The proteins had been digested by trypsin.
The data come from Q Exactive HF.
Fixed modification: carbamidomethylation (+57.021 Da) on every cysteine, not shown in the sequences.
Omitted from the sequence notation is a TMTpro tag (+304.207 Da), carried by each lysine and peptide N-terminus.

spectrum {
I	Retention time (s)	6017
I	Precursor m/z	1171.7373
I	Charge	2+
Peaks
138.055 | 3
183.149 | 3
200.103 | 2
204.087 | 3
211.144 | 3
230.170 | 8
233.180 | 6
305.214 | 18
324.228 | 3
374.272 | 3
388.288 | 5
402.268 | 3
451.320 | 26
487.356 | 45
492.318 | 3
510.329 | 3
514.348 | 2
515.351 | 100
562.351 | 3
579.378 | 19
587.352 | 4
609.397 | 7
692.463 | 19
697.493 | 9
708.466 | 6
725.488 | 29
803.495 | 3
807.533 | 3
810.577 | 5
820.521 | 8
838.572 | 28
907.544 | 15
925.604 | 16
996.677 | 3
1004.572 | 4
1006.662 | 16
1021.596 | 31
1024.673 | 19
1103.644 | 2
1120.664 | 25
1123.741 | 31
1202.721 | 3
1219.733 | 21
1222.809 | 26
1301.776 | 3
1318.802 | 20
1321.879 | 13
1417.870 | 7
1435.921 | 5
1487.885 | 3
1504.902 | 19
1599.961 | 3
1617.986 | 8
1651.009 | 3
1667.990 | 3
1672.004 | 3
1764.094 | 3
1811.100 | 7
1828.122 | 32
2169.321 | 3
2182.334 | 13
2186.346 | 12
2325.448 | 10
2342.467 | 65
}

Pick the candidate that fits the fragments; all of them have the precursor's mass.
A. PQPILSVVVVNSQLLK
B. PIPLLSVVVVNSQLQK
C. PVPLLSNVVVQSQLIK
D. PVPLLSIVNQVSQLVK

The answer is PIPLLSVVVVNSQLQK, option B.

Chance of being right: 99%
Explained peaks:
* 183.149 = int IP-CO
* 211.144 = int IP
* 305.214 = cleaved tag
* 324.228 = int IPL
* 374.272 = a1
* 402.268 = b1
* 451.320 = y1
* 487.356 = a2
* 510.329 = int PLLSV
* 515.351 = b2
* 562.351 = y2-NH3
* 579.378 = y2
* 609.397 = int PLLSVV
* 692.463 = y3
* 697.493 = a4
* 725.488 = b4
* 803.495 = y4-NH3
* 810.577 = a5
* 820.521 = y4
* 838.572 = b5
* 925.604 = b6
* 996.677 = a7
* 1004.572 = y6-NH3
* 1006.662 = b7-H2O
* 1021.596 = y6
* 1024.673 = b7
* 1103.644 = y7-NH3
* 1120.664 = y7
* 1123.741 = b8
* 1219.733 = y8
* 1222.809 = b9
* 1301.776 = y9-NH3
* 1318.802 = y9
* 1321.879 = b10
* 1417.870 = y10
* 1435.921 = b11
* 1487.885 = y11-NH3
* 1504.902 = y11
* 1599.961 = y12-H2O
* 1617.986 = y12
* 1651.009 = b13
* 1764.094 = b14
* 1811.100 = y14-NH3
* 1828.122 = y14
* 2342.467 = precursor